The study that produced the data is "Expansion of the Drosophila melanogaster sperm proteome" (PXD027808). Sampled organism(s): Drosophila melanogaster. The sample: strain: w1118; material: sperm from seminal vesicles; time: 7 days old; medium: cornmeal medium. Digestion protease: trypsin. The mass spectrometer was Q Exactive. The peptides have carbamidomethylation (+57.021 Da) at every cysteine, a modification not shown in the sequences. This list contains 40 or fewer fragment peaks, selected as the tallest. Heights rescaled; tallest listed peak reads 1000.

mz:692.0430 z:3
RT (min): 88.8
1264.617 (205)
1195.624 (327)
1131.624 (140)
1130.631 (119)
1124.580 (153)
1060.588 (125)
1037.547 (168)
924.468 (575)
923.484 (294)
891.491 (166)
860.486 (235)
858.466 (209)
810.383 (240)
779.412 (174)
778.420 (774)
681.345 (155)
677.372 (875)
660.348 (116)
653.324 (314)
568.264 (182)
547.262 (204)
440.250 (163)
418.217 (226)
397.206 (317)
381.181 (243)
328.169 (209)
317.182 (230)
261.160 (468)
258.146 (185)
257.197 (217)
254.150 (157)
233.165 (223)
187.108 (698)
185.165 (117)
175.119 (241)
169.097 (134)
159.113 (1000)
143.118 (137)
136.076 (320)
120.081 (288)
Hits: {"GITNLVVIGGDGSLTGANLFR": 0.90}
Elemental formula: C91H152N26O29 | Calculated mass: 2073.1219 Da | Error: -7.1 ppm | Intensity explained: 26% | Bonds covered: 4 of 20 | Residues the ladder does not order: G1-I8, G9-L14, G16-F20
Identified fragments: 175.119 y1 | 677.372 y6 | 778.420 y7 | 1264.617 y13 | 660.348 y6-NH3 | 254.150 b3-H2O | 143.118 a2 | 258.146 int. GSL | 120.081 Imm-F